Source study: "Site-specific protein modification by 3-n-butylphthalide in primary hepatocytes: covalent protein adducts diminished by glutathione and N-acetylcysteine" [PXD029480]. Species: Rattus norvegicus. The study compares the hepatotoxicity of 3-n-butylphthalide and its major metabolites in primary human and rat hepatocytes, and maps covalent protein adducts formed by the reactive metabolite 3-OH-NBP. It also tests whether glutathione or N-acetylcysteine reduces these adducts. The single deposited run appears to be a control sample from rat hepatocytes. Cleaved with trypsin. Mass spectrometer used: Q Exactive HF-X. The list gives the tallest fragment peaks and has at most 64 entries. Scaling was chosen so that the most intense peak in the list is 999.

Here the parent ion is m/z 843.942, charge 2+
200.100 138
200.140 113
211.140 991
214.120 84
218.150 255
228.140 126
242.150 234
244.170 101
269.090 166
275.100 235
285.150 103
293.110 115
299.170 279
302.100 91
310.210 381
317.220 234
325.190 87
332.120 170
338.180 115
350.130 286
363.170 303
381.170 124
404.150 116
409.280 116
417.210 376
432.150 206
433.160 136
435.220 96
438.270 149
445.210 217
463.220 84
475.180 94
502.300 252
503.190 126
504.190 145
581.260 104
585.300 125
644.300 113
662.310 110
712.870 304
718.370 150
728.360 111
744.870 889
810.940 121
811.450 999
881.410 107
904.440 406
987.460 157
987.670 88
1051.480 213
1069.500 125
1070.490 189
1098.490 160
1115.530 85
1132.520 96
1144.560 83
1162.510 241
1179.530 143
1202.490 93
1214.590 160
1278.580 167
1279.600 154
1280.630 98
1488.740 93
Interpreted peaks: 744.870 -> y14(2+), 904.440 -> y9, 310.210 -> int. VPL, 712.870 -> y14-64(2+), 218.150 -> y2, 502.300 -> y5, 1162.510 -> y11-17, 317.220 -> y3, 1051.480 -> y10, 1278.580 -> y12, 718.370 -> y7, 438.270 -> int. PLVQ, 1179.530 -> y11, 409.280 -> b4, 200.140 -> y2-18, 581.260 -> y11-18(2+), 1488.740 -> y14, 1115.530 -> y11-64
Putative IDs: {"VVPLVQM(+15.99)GETDANVAK": "very high"}
Molecular formula: C72H123N19O25S
Calculated mass: 1685.8658 Da
Matched intensity: 34%
Backbone bonds with an ion: 9 of 15
Protein's organism: Rattus norvegicus
Precursor neutral mass: 1685.869 Da
Order not fixed by the main ion series: P3-L4, G8-E9, T10-D11, A12-N13, A15-K16